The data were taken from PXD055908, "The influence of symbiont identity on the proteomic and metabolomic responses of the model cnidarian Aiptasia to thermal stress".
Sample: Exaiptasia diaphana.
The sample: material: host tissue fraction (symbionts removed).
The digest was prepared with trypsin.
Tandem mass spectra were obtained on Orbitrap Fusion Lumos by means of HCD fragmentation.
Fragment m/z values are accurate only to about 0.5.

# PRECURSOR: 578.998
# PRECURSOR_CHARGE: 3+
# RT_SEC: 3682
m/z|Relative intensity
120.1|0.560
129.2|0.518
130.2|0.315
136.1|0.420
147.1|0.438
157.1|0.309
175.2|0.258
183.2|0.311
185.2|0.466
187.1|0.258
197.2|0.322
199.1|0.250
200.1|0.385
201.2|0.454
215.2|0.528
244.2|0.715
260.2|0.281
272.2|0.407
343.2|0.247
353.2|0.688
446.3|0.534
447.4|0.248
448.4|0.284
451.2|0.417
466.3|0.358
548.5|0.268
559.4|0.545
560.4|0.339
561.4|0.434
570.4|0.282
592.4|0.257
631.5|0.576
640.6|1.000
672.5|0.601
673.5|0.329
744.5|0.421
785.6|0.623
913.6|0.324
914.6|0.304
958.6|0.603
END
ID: (cam)-TLAIPSIGTGTFKFPK
Posterior probability: 35%
Neutral mass: 1733.972 Da
Identified fragments: Imm-F (120.1); y1-H2O (129.2); y1 (147.1); y2 (244.2); y4 2+ (260.2); b2 (272.2); b3 (343.2); y10 2+ (548.5); y12 2+ (640.6)